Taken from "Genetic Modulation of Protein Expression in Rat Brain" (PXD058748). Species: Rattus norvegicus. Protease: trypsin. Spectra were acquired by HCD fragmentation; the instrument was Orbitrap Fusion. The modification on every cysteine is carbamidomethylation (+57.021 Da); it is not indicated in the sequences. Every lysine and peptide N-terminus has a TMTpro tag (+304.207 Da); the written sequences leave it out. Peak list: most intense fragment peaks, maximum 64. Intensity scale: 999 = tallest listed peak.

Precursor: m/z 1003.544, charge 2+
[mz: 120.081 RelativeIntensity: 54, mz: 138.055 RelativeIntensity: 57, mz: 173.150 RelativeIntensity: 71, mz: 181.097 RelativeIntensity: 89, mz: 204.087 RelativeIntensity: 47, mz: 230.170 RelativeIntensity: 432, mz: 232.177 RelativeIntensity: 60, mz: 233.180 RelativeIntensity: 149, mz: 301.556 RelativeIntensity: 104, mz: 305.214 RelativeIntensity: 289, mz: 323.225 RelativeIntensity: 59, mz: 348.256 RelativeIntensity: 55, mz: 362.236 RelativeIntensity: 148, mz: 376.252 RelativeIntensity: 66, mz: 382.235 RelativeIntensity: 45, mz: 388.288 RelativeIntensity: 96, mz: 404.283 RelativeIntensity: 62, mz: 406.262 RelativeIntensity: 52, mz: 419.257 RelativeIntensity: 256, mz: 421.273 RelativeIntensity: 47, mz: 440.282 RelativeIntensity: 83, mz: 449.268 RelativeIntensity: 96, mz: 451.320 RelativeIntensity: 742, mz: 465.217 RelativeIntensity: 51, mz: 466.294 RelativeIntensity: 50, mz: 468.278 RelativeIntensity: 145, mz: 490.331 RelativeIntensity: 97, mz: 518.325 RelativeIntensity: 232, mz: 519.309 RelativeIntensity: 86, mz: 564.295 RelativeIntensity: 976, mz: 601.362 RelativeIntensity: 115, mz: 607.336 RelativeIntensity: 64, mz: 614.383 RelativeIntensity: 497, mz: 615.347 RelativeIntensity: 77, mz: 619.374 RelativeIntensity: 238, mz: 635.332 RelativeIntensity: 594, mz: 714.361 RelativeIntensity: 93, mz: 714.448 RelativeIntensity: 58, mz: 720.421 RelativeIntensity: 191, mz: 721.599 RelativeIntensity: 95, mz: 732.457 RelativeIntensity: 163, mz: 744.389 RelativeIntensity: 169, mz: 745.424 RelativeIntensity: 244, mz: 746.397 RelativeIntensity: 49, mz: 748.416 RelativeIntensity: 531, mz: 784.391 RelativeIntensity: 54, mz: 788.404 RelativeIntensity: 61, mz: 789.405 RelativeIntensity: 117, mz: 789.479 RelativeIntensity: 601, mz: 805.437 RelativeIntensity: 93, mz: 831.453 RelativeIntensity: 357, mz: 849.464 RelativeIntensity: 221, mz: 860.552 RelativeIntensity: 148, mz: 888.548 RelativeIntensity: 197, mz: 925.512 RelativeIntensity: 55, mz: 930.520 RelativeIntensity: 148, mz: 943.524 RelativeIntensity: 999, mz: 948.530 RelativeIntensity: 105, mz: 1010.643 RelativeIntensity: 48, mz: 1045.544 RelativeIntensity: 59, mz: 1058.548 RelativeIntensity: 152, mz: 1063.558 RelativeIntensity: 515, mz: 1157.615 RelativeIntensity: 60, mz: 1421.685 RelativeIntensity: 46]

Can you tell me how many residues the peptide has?
Number of residues: 13.

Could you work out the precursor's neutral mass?
The expression (m/z − 1.00728) × 2 evaluates to 2005.073 Da.

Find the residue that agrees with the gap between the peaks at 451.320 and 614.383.
Observed 163.063, residue mass 163.063, matched to tyrosine (Y).

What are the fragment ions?
451.320 y1 +K | 614.383 y2 +Y | 745.424 y3 +M | 943.524 y5 +PT | 1058.548 y6 +D | 1157.615 y7 +V | 362.236 b1 +G | 449.268 b2 +S | 564.295 b3 +D | 635.332 b4 +A | 748.416 b5 +L | 849.464 b6 +T | 948.530 b7 +V | 1063.558 b8 +D | 925.512 y5-H2O | 831.453 b6-H2O | 930.520 b7-H2O | 1045.544 b8-H2O | 421.273 a2 | 607.336 a4 | 720.421 a5 | 305.214 cleaved tag

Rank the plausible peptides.
GSDALTVDPTMYK, 99%

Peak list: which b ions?
b1, b2, b3, b4, b5, b6, b7 and b8.

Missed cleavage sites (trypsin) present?
No, none.

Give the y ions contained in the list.
y1, y2, y3, y5, y6 and y7.